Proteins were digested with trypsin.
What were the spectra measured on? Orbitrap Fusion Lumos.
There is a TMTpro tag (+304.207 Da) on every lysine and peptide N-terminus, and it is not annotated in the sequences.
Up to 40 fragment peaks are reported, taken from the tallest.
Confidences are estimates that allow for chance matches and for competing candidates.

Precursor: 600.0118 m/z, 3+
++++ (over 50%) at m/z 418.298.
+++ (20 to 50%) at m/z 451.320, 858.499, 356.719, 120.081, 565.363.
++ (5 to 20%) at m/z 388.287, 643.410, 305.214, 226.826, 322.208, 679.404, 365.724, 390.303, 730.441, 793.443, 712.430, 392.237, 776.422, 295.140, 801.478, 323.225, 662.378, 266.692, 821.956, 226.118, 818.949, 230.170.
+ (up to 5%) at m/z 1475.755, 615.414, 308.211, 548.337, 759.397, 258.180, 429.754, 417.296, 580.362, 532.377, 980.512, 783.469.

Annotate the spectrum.
ion	m/z
b_1	418.298
y_1	451.320
b_6	858.499
Imm-F	120.081
y_2	565.363
b_3	643.410
intact tag	305.214
y_3	679.404
a_1	390.303
b_4	730.441
y_4	793.443
b_4-H2O	712.430
y_4-NH3	776.422
b_5	801.478
y_3-NH3	662.378
internal-PQ	226.118
a_3	615.414
y_2-NH3	548.337
y_6-NH3	980.512
b_5-H2O	783.469

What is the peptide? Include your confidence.
- LPQSAGFNNNK, 90%

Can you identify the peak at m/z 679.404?
At m/z 679.404: y_3, corresponding to the last 3 residues (NNK), charge 1+.

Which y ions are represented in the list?
y1, y2, y3 and y4.

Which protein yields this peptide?
CcpA protein (ccpA, Q6MPF1), residues 103 to 113.

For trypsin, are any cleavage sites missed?
No missed sites.